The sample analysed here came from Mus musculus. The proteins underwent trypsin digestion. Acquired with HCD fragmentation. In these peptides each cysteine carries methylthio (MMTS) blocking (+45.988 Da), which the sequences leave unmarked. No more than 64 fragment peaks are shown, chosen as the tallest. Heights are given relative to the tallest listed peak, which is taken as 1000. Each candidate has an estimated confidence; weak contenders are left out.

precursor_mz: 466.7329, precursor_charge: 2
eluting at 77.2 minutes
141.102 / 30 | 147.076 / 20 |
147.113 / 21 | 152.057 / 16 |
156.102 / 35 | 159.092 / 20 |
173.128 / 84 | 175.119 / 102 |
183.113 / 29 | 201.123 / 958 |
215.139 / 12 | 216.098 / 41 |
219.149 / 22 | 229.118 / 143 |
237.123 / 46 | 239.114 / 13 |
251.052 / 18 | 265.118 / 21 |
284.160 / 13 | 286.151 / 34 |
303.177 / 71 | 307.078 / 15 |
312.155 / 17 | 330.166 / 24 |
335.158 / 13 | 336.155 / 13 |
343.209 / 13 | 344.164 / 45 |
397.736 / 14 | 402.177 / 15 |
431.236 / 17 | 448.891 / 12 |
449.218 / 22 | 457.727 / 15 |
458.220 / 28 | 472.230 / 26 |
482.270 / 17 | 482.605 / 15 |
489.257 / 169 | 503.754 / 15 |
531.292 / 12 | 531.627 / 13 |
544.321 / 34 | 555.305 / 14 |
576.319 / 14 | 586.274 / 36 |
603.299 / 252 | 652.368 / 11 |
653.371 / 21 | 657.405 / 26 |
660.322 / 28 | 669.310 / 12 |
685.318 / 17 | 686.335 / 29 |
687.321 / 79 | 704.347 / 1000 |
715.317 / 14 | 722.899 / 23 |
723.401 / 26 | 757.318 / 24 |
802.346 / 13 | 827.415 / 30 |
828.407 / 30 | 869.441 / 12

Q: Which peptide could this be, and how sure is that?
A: DITNWQR
Confidence: confident

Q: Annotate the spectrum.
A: 175.119 is y(1); 303.177 is y(2); 489.257 is y(3); 603.299 is y(4); 704.347 is y(5); 229.118 is b(2); 330.166 is b(3); 286.151 is y(2)-NH3; 472.230 is y(3)-NH3; 586.274 is y(4)-NH3; 686.335 is y(5)-H2O; 687.321 is y(5)-NH3; 344.164 is y(5)-NH3^2; 312.155 is b(3)-H2O; 201.123 is a(2); 457.727 is prec-H2O^2; 458.220 is prec-NH3^2; 215.139 is IT internal; 216.098 is TN internal; 402.177 is TNW internal; 159.092 is W immonium

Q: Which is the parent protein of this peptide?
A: Pre-mRNA-processing factor 6 (Prpf6, Q91YR7), residues 918 to 924.